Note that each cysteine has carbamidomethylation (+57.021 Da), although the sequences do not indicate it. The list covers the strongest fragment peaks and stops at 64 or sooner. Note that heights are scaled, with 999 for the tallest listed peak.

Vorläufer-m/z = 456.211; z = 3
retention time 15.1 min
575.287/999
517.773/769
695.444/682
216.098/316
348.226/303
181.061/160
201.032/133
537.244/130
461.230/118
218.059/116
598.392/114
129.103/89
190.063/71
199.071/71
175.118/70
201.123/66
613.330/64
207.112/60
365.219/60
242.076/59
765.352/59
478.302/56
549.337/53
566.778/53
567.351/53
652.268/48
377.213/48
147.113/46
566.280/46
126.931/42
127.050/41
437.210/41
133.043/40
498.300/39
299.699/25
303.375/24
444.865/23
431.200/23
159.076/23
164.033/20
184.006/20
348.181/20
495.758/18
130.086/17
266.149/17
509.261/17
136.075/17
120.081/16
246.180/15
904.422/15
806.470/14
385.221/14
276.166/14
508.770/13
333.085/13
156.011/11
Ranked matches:
- GCDIRLDCTTR - very high
Modifications: only the fixed ones; Bonds covered: 9 of 10; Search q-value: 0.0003
Fragment annotation: 133.043 = imm. C(cam); 175.118 = y1; 190.063 = a2; 218.059 = b2; 276.166 = y2; 333.085 = b3; 377.213 = y3; 385.221 = internal DIR; 461.230 = y7(2+); 498.300 = internal DIRL; 508.770 = y8-H2O(2+); 509.261 = y8-NH3(2+); 517.773 = y8(2+); 537.244 = y4; 566.280 = y9-H2O(2+); 566.778 = y9-NH3(2+); 575.287 = y9(2+); 652.268 = y5; 765.352 = y6; 904.422 = y7-NH3

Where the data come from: Digestion enzyme: trypsin. The data were collected using HCD fragmentation.